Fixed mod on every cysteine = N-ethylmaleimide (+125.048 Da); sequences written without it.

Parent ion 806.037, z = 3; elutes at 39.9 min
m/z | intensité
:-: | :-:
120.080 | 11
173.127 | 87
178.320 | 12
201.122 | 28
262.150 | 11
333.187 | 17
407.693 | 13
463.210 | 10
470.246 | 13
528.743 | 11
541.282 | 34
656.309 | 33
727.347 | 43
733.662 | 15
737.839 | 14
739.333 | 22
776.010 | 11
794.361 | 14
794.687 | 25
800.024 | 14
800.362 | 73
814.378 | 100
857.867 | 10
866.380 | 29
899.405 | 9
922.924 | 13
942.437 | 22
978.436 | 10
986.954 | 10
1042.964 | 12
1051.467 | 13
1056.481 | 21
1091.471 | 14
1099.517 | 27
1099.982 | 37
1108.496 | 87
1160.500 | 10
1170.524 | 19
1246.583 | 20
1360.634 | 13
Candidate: TVNEQLHNYFNNQSADAHASR, 99%
Calculated mass: 2415.0952 Da | Intensity explained: 87% | Bonds covered: 16 of 20 | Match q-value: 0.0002 | Protein match: FGENESH: predicted gene_16.117 protein (SEY1, A0A0K3CRV0) | Species: Rhodotorula toruloides | Order not shown by the fragments: T1-V2, H7-Y9, S20-R21
Peaks accounted for: 262.150 is y2, 333.187 is y3, 470.246 is y4, 541.282 is y5, 656.309 is y6, 727.347 is y7, 814.378 is y8, 407.693 is y8++, 942.437 is y9, 1056.481 is y10, 528.743 is y10++, 1170.524 is y11, 866.380 is y15++, 922.924 is y16++, 986.954 is y17++, 1051.467 is y18++, 1108.496 is y19++, 739.333 is y19+++, 201.122 is b2, 1099.517 is b9, 1246.583 is b10, 1360.634 is b11, 737.839 is b12++, 463.210 is y9-NH3++, 857.867 is y15-NH3++, 978.436 is y17-NH3++, 1042.964 is y18-NH3++, 1099.982 is y19-NH3++, 173.127 is a2, 800.362 is parent-NH3+++, 120.080 is imm. F

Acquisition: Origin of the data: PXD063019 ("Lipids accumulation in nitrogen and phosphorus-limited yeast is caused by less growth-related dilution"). Species listed for the study: Yarrowia lipolytica and Rhodotorula toruloides. Conditions of this sample: strain: IFO0880; material: cells; method: label-free data-dependent acquisition, Orbitrap Fusion Lumos. Digestion was done with trypsin. Note that fragmentation was by HCD.